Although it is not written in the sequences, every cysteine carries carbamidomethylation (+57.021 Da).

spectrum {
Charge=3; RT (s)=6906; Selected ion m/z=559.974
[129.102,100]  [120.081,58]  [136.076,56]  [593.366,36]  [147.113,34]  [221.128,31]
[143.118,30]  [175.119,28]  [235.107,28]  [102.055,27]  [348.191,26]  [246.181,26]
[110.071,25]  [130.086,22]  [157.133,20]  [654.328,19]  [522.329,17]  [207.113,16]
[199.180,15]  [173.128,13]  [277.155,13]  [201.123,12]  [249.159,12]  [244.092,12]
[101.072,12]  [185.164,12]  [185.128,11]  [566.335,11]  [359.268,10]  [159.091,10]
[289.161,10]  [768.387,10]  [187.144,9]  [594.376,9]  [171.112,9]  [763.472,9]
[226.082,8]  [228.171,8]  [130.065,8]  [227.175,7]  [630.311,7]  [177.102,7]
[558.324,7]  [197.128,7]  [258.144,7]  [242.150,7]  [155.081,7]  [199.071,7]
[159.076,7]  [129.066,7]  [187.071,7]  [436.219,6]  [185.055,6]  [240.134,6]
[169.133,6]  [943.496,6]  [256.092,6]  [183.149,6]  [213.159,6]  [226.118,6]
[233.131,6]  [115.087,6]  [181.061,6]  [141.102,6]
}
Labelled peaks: y1 at 147.113 | y2 at 246.181 | y3 at 359.268 | y4 at 522.329 | y5 at 593.366 | y7 at 763.472 | b2 at 244.092 | y1-H2O at 129.102 | y1-NH3 at 130.086 | y2-H2O at 228.171 | b2-H2O at 226.082 | b5-H2O at 566.335 | b7-H2O at 768.387 | a1 at 102.055 | internal GIA at 242.150 | internal IAY at 348.191 | Y immonium at 136.076
Top candidate: ENVKISDEGIAYLVK 99%
Chemical formula: C75H124N18O25
Monoisotopic mass: 1676.8985 Da
From protein: Replication factor C subunit 4 (RFC4, P35249)
Position in protein: 218-232
Organism: Homo sapiens
Order taken from the database: E1-N2, V3-E8, G9-I10

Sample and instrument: The sample was taken from Homo sapiens. Sample conditions: material: fibroblast cells; treatment: interleukin 1-beta; extract: nuclear protein fraction; method: data-dependent LC-MS/MS, Q Exactive, label-free. For digestion, trypsin was used. Ions fragmented via HCD.